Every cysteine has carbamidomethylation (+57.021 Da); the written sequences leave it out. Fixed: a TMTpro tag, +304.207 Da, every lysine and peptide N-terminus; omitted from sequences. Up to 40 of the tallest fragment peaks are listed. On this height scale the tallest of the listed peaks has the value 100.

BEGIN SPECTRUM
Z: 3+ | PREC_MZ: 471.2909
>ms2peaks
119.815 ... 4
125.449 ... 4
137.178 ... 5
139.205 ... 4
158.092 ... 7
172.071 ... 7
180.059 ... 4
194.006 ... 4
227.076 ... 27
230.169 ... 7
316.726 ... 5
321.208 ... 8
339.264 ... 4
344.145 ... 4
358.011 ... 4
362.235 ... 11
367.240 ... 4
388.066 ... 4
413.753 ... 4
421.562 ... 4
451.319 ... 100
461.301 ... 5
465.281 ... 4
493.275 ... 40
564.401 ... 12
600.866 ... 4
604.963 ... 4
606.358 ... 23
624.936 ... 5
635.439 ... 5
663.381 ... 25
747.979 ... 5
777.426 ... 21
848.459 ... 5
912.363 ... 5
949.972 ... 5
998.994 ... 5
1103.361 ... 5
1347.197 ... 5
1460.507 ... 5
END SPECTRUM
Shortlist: {"GMLGNAIK": 0.99}
Mods: only the fixed ones
Formula: C50[13C]14H112N12[15N]4O16S
Species: Rattus norvegicus
Measured neutral mass: 1410.851 Da
Fragment assignments:
y1 451.319
y2 564.401
y3 635.439
b1 362.235
b2 493.275
b3 606.358
b4 663.381
b5 777.426
b6 848.459
internal GN 172.071

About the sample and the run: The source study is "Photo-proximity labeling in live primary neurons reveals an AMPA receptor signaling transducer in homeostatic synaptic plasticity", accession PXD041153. organism=Rattus norvegicus. Antibody-directed photo-proximity biotinylation in live neurons, streptavidin enrichment, digestion, TMT labelling and fractionation; nanoLC C18 120 min gradient on Orbitrap Exploris 480 with FAIMS (-50/-57/-64 V), positive DDA, HCD. Sample details: material: primary neurons. Proteins were subjected to digestion with trypsin. Instrument of acquisition: Orbitrap Exploris 480. Note that fragments of known charge are reported as if singly charged.